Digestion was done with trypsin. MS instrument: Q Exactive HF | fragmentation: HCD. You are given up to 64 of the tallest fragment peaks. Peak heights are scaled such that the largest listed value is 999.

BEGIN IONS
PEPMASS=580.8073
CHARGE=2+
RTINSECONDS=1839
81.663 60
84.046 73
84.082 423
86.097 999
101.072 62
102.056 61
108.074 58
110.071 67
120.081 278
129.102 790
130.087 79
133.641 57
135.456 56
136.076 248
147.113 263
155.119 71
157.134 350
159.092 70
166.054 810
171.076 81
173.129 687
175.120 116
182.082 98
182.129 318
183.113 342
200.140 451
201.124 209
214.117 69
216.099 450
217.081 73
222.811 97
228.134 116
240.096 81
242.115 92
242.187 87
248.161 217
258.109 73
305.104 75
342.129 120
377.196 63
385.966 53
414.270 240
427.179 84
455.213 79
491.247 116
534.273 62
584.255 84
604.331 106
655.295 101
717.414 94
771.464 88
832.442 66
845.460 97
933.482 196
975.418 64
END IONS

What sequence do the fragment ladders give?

The precursor m/z of 580.8073 at charge 2+ translates to a neutral mass of 1159.600 Da.

y ladder (C-terminus first), start = water + proton (19.018):
y1 147.113: +128.095 = K
y2 248.161: +101.048 = T
y4 491.247: +243.086 = a gap that could be D + Q, or E + N, or G + W
y5 604.331: +113.084 = L/I
y6 717.414: +113.083 = L/I
y7 832.442: +115.028 = D
y8 933.482: +101.040 = T
Whole peptide (MH+) minus the last y ion: 227.13 = a gap that could be A + R, or L/I + N, or Q + V

These steps get as far as {227.13}TDLL{243.086}TK, leaving the gaps open. L stands for leucine or isoleucine, which have the same mass.

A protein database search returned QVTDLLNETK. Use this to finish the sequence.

227.13 = QV (calculated 227.127)
243.086 = NE (calculated 243.086)
Peptide mass: 1159.608 Da (calculated).

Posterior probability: 0.90
Interpreted peaks: imm E-H2O at 84.046, imm K-NH3 at 84.082, imm L/I at 86.097, a1 at 101.072, imm E at 102.056, y1-H2O at 129.102, y1-NH3 at 130.087, y1 at 147.113, a2 at 200.140, b2 at 228.134, y2 at 248.161, b4-NH3 at 427.179, y4 at 491.247, y5 at 604.331, y6 at 717.414, y7 at 832.442, y8 at 933.482